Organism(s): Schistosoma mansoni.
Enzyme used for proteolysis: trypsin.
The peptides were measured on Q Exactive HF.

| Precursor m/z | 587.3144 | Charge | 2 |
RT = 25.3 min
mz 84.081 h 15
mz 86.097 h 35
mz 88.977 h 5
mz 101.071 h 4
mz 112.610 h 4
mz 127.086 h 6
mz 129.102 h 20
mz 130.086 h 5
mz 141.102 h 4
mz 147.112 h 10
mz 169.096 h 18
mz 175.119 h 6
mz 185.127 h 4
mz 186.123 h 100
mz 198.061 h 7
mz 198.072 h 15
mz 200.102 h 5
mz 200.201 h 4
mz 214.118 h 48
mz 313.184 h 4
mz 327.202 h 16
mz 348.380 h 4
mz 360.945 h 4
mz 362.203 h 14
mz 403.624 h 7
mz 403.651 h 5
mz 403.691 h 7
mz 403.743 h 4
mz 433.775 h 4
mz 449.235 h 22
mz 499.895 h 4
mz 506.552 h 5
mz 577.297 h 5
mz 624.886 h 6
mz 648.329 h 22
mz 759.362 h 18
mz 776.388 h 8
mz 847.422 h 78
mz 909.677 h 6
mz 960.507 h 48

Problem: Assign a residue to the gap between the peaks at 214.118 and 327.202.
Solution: The separation is 113.084, consistent with leucine or isoleucine (L/I) at residue mass 113.084.

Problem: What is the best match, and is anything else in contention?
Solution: NVIAQAQSGTGK (0.99)

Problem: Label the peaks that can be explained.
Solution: 186.123 = a2, 847.422 = y9, 960.507 = y10, 214.118 = b2, 86.097 = immonium L/I, 449.235 = y5, 648.329 = y7, 129.102 = y1-H2O, 759.362 = y8-NH3, 327.202 = b3, 84.081 = immonium K-NH3, 362.203 = y4, 147.112 = y1, 776.388 = y8, 200.102 = int AQ, 577.297 = y6, 130.086 = y1-NH3, 101.071 = immonium Q, 313.184 = int IAQ, 185.127 = int IA